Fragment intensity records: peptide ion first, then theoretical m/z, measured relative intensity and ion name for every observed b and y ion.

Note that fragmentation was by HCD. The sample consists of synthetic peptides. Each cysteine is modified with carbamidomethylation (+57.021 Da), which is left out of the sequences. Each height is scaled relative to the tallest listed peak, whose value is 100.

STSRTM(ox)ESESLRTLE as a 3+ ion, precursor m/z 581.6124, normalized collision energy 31
148.060 81 y1
189.087 34 b2
261.145 8 y2
267.138 2 b5(2+)
316.192 2 y5(2+)
340.655 6 b6(2+)
359.708 3 y6(2+)
362.192 2 y3
405.177 11 b7(2+)
432.220 9 b4
448.693 12 b8(2+)
513.214 3 b9(2+)
518.293 20 y4
533.268 8 b5
631.377 27 y5
680.303 20 b6
718.409 100 y6
741.846 20 b13(2+)
777.875 85 y13(2+)
798.388 21 b14(2+)
809.346 20 b7
828.399 14 y14(2+)
847.452 49 y7
896.378 8 b8
934.484 22 y8
1025.420 4 b9
1063.527 6 y9

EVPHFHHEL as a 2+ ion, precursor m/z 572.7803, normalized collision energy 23
229.118 5 b2
398.203 4 y3
410.198 2 y6(2+)
442.712 3 b7(2+)
458.725 100 y7(2+)
507.233 12 b8(2+)
508.259 4 y8(2+)
535.262 3 y4
610.298 1 b5
682.331 3 y5
747.357 3 b6
819.390 2 y6
884.416 2 b7
916.442 18 y7

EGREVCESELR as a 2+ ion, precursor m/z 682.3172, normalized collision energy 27
175.119 29 y1
288.203 95 y2
343.172 10 b3
417.246 5 y3
504.278 24 y4
538.719 5 b9(2+)
589.285 5 y9(2+)
617.796 100 y10(2+)
633.320 5 y5
793.351 22 y6
860.357 17 b7
892.419 12 y7
947.389 5 b8
1021.462 17 y8
1076.431 88 b9
1189.515 20 b10

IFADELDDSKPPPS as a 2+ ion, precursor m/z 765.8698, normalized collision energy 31
203.103 18 y2
261.160 36 b2
300.155 23 y3
332.197 8 b3
397.208 100 y4
447.224 6 b4
525.303 5 y5
576.266 8 b5
612.335 8 y6
689.350 2 b6
709.328 1 y13(2+)
727.362 7 y7
804.377 2 b7
842.389 17 y8
919.404 1 b8
955.473 11 y9
1084.516 4 y10
1199.543 6 y11
1231.584 2 b11
1270.580 11 y12
1417.648 2 y13